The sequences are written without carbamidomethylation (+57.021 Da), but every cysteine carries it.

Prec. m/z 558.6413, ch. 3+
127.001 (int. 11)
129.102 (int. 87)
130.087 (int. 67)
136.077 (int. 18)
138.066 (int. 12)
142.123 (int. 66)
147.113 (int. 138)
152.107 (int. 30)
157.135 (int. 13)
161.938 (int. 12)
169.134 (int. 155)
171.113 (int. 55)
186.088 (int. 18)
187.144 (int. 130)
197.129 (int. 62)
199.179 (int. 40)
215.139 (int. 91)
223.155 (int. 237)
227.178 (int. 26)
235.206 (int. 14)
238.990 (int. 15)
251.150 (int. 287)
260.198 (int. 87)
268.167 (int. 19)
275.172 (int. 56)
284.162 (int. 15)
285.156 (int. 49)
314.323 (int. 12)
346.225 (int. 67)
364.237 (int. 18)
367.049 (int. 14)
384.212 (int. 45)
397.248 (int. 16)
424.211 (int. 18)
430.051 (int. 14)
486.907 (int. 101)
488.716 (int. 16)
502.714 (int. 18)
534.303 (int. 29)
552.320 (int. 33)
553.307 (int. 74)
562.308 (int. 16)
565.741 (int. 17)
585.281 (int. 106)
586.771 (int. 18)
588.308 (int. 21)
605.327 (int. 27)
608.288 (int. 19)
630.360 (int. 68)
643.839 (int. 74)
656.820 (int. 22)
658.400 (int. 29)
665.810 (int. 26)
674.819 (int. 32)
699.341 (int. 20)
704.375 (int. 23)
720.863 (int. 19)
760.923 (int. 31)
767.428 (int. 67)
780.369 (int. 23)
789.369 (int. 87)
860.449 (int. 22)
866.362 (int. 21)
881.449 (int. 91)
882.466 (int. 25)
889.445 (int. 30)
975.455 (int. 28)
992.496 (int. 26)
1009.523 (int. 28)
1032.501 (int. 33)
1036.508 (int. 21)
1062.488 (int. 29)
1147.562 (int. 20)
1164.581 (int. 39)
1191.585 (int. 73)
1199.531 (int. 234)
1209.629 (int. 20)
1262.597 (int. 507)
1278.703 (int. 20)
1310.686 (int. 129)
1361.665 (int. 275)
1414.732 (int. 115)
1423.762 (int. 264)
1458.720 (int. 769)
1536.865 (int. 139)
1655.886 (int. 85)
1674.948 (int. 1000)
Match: HLITSLQNHNQQLK - almost certain, 99%
Error: +0.7 ppm | Backbone bonds with an ion: 12 of 13 | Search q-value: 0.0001 | Order not fixed by the main ion series: N10-Q11
Peak annotations: 147.11: y(1); 260.20: y(2); 630.36: y(5); 767.43: y(6); 384.21: y(6)²⁺; 881.45: y(7); 1009.52: y(8); 1209.63: y(10); 605.33: y(10)²⁺; 1310.69: y(11); 1423.76: y(12); 1536.87: y(13); 251.15: b(2); 364.24: b(3); 552.32: b(5); 643.84: b(11)²⁺; 1414.73: b(12); 129.10: y(1)-H2O; 130.09: y(1)-NH3; 992.50: y(8)-NH3; 346.23: b(3)-H2O; 534.30: b(5)-H2O; 699.34: b(12)-NH3²⁺; 223.16: a(2)

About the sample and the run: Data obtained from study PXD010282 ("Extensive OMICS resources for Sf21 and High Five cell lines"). The study's record names Spodoptera frugiperda and Trichoplusia ni. Sample conditions: strain: High Five; material: cells; extract: tryptic peptides, high pH reversed-phase prefractionated; method: MaxQuant Andromeda peak list, HCD FTMS. The protein sample was treated with trypsin for digestion. Note that fragments of known charge are reported as if singly charged.